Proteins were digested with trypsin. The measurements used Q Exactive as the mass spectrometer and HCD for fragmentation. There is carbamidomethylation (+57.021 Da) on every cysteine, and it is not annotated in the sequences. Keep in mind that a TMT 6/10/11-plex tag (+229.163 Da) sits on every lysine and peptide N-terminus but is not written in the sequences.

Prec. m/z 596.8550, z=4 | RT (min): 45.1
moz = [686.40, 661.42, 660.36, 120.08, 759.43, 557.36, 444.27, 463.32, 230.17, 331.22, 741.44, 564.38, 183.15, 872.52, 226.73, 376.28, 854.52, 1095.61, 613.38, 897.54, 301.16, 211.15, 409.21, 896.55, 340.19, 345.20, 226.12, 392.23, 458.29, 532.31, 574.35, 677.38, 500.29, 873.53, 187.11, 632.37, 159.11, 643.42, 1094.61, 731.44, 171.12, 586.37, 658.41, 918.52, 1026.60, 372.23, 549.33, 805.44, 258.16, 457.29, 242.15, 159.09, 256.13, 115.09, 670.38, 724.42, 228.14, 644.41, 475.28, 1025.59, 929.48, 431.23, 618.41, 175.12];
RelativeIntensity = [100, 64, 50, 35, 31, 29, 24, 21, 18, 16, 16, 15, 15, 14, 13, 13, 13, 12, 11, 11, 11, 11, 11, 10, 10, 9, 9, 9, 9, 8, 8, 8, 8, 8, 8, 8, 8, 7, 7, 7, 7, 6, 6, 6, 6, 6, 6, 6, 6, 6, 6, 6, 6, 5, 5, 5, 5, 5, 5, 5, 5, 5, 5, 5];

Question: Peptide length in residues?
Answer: 18 residues in total.

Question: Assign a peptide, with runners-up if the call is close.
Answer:
- DVIEPLESVSVNLVPTSK, high, 99%

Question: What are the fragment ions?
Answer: int(SV-28) (159.11) | int(PL-28) (183.15) | int(SV) (187.11) | int(PL) (211.15) | int(NL) (228.14) | intact tag (230.17) | int(SVN) (301.16) | y4^2 (331.22) | int(IEP) (340.19) | b1 (345.20) | y1 (376.28) | b2 (444.27) | y2 (463.32) | b3 (557.36) | y4-18 (643.42) | y4-18 M+1 (644.41) | a4 (658.41) | y4 (661.42) | b4 (686.40) | b6 (896.55) | b6 M+1 (897.54) | b7 (1025.59) | b7 M+1 (1026.60) | b8-18 (1094.61)